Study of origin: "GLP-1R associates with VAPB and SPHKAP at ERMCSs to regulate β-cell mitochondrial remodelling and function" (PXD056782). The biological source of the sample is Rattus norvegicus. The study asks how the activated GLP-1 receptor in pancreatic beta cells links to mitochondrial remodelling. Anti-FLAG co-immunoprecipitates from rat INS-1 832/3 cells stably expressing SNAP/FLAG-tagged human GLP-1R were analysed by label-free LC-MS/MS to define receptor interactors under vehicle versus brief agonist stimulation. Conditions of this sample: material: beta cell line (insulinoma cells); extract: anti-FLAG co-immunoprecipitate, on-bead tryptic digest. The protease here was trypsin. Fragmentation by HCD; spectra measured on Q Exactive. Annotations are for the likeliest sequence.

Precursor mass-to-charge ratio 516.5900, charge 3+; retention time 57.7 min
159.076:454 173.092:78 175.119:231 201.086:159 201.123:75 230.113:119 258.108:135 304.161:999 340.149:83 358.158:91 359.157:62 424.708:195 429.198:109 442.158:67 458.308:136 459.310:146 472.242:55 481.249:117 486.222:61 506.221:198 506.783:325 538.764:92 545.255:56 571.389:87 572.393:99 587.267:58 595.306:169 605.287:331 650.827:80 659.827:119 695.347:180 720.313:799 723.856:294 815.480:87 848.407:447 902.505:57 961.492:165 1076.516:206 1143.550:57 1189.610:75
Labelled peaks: 175.119 is y1, 304.161 is y2, 506.221 is y4, 605.287 is y5, 720.313 is y6, 848.407 is y7, 424.708 is y7++, 961.492 is y8, 481.249 is y8++, 1076.516 is y9, 538.764 is y9++, 1189.610 is y10, 595.306 is y10++, 659.827 is y11++, 695.347 is y12++, 723.856 is y13++, 159.076 is b2, 230.113 is b3, 359.157 is b4, 472.242 is b5, 587.267 is b6, 650.827 is y11-H2O++, 173.092 is internal AE-CO, 201.086 is internal AE, 258.108 is internal GAE, 340.149 is internal ELD-H2O, 358.158 is internal ELD, 429.198 is internal AELD
Putative IDs:
#1 TGAELDIKDVSDER (confidence 0.99)
Mods: none; Elemental formula: C63H106N18O27; Monoisotopic mass: 1546.7475 Da; Precursor error: +0.4 ppm; Share of listed intensity explained: 83%; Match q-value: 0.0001; From protein: Microtubule-associated protein 1B (Map1b, P15205); Order not fixed by the main ion series: S11-D12